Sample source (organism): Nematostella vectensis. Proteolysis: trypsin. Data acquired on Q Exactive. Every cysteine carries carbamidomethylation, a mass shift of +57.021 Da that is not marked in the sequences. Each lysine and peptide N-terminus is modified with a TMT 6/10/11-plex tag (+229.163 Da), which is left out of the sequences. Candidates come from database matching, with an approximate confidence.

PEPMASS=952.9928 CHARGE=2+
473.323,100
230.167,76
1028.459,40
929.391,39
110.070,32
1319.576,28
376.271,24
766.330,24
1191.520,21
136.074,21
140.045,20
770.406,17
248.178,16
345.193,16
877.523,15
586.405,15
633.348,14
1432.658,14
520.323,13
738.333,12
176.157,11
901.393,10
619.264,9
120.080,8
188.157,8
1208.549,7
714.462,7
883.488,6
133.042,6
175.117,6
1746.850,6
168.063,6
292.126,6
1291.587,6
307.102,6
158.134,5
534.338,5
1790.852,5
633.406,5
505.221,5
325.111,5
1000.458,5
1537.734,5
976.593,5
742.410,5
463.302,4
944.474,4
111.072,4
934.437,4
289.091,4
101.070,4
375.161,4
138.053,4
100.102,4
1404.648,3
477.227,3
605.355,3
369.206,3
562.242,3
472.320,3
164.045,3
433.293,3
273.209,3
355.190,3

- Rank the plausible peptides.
  1) N[Deamidated]CGGFYVYQLPK - 0.99

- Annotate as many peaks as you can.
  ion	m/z
imm Q	101.070
imm F	120.080
imm C(cam)	133.042
imm Y	136.074
intact tag	230.167
internal YQ	292.126
b1	345.193
y1	376.271
y2	473.323
a2	477.227
b2	505.221
b3	562.242
y3	586.405
b4	619.264
y4	714.462
a5	738.333
b5	766.330
y5	877.523
a6	901.393
b6	929.391
precursor-NH3++	944.474
y6	976.593
a7	1000.458
b7	1028.459
b8	1191.520
a9	1291.587
b9	1319.576
b10	1432.658

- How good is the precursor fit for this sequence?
  Calculation gives m/z 953.0027, hence an error of -10.4 ppm.

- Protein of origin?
  Cadherin domain-containing protein (NEMVEDRAFT_v1g207195, A7S5P0), residues 141 to 152; number of other genes with the same peptide: 15.